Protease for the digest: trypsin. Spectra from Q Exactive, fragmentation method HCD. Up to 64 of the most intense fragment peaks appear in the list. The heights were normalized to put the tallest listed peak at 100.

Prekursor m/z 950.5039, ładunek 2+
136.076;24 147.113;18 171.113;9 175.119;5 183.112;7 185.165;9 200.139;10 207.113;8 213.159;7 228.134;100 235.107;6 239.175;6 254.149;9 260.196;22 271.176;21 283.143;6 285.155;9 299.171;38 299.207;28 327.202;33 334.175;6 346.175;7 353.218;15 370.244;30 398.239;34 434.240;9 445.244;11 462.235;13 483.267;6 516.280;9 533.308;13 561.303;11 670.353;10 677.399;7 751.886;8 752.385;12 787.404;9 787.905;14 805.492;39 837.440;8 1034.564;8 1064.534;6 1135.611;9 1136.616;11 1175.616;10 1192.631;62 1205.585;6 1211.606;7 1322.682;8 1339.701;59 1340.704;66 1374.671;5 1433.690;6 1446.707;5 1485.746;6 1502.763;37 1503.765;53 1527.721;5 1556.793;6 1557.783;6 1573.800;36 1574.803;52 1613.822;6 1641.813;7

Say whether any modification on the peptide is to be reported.
No, none.

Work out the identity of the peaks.
y1 = 147.113 | y2 = 260.196 | y6 = 805.492 | y8 = 1034.564 | y9 = 1135.611 | y10 = 1192.631 | y11 = 1339.701 | y11 2+ = 670.353 | y12 = 1502.763 | y12 2+ = 751.886 | y13 = 1573.800 | y13 2+ = 787.404 | b3 = 228.134 | b4 = 327.202 | b5 = 398.239 | b6 = 561.303 | b14 = 1527.721 | y11-NH3 = 1322.682 | y12-NH3 = 1485.746 | a3 = 200.139 | a4 = 299.207 | a5 = 370.244 | a6 = 533.308 | internal GL = 171.113 | internal LV-CO = 185.165 | internal AY-CO = 207.113 | internal LV = 213.159 | internal AY = 235.107 | internal VAY = 334.175 | imm Y = 136.076 | y12 2+ isotope = 752.385 | y13 2+ isotope = 787.905 | y9 isotope = 1136.616 | y11 isotope = 1340.704 | y12 isotope = 1503.765 | y13 isotope = 1574.803

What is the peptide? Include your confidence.
GGLVAYFGTNDFREILK
Estimated probability: 0.99
Other contenders: none in contention

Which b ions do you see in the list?
b3, b4, b5, b6 and b14.

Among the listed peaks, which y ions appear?
y1, y2, y6, y8, y9, y10, y11, y12 and y13.